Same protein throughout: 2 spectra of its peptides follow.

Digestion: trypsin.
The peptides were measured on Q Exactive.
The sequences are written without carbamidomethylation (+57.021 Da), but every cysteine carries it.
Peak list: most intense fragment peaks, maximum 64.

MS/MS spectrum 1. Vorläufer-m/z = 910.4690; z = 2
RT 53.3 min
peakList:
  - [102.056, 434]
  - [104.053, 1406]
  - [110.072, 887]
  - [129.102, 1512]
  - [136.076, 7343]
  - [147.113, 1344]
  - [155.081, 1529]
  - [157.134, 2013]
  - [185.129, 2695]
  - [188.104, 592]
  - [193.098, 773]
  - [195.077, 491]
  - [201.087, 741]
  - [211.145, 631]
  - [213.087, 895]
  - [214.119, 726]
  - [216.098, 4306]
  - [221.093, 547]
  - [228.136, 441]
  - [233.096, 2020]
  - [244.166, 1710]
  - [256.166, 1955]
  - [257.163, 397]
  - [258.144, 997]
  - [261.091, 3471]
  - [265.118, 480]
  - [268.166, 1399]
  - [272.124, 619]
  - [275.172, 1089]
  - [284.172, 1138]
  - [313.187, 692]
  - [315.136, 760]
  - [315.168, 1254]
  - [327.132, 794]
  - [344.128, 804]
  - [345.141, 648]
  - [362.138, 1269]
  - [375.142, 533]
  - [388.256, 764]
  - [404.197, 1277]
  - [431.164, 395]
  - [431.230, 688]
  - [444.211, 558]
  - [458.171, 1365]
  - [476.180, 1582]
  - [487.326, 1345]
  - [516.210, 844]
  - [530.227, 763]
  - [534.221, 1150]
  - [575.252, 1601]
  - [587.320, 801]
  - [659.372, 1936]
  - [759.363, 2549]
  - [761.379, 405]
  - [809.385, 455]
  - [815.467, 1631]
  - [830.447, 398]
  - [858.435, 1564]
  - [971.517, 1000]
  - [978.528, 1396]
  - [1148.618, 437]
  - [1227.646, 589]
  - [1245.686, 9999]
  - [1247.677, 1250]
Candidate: METNVPGIYGVGDVIQK - 0.99
Fragment matches: {"102.056": "immonium E", "104.053": "immonium M", "129.102": "y1-H2O", "136.076": "immonium Y", "147.113": "y1", "155.081": "internal PG", "188.104": "internal TN-CO", "193.098": "internal YG-CO", "214.119": "internal NV", "216.098": "internal TN", "221.093": "internal YG", "233.096": "a2", "257.163": "y2-H2O", "258.144": "y2-NH3", "261.091": "b2", "268.166": "internal PGI", "272.124": "internal VGD", "275.172": "y2", "315.168": "internal TNV", "327.132": "internal ETN-H2O", "344.128": "b3-H2O", "345.141": "internal ETN", "362.138": "b3", "388.256": "y3", "431.230": "internal PGIY", "444.211": "internal ETNV", "458.171": "b4-H2O", "476.180": "b4", "487.326": "y4", "575.252": "b5", "587.320": "internal PGIYGV", "659.372": "y6", "815.467": "y8", "978.528": "y9", "1245.686": "y12"}

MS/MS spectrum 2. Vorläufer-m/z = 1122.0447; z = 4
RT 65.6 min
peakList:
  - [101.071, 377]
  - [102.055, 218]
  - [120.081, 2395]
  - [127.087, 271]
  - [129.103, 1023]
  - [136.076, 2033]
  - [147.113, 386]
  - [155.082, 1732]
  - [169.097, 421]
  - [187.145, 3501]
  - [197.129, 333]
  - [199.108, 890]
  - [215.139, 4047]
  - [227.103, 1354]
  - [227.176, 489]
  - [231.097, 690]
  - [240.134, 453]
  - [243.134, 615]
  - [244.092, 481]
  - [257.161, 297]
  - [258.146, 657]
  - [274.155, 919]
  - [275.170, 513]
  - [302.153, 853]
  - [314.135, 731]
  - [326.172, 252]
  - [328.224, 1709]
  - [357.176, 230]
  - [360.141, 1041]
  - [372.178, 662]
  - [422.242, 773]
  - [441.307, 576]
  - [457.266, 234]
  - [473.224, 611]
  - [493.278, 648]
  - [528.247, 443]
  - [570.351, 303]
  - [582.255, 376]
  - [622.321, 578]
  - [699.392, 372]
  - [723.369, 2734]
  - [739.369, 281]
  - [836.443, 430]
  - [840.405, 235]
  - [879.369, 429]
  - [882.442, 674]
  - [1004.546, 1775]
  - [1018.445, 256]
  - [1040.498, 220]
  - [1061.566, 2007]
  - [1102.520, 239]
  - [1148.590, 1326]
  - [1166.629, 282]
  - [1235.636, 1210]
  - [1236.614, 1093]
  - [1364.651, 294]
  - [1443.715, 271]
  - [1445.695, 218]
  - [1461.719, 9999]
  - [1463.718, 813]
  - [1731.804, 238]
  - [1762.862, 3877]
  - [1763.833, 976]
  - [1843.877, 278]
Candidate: TIILEEKPNQGGQCYITEEIENYPGFPESSGPALTEAFQK - 0.99
Fragment matches: {"101.071": "immonium Q", "102.055": "immonium E", "120.081": "immonium F", "127.087": "internal PG-CO", "129.103": "y1-H2O", "136.076": "immonium Y", "147.113": "y1", "155.082": "internal PG", "169.097": "internal PA", "187.145": "a2", "197.129": "b2-H2O", "199.108": "internal PE-CO", "215.139": "b2", "227.103": "internal PE", "227.176": "internal II", "231.097": "internal TE", "243.134": "internal LE", "244.092": "internal EN", "257.161": "y2-H2O", "258.146": "y2-NH3", "275.170": "y2", "314.135": "internal PES", "328.224": "b3", "357.176": "internal IEN", "360.141": "internal TEE", "372.178": "internal LEE", "422.242": "y3", "441.307": "b4", "473.224": "internal ITEE", "493.278": "y4", "528.247": "internal PGFPE", "570.351": "b5", "622.321": "y5", "699.392": "b6", "723.369": "y6", "836.443": "y7", "1004.546": "y9", "1061.566": "y10", "1102.520": "b19(2+)", "1148.590": "y11", "1166.629": "b10", "1235.636": "y12", "1364.651": "y13", "1443.715": "y14-H2O", "1461.719": "y14", "1762.862": "y17"}

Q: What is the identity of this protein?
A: Thioredoxin reductase (trxB, S6A3N3, Treponema pedis).

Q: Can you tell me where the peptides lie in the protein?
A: TIILEEKPNQGGQCYITEEIENYPGFPESSGPALTEAFQK (30-69), METNVPGIYGVGDVIQK (267-283).

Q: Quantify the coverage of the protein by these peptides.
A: Sequence coverage: 57/317 residues, 18%.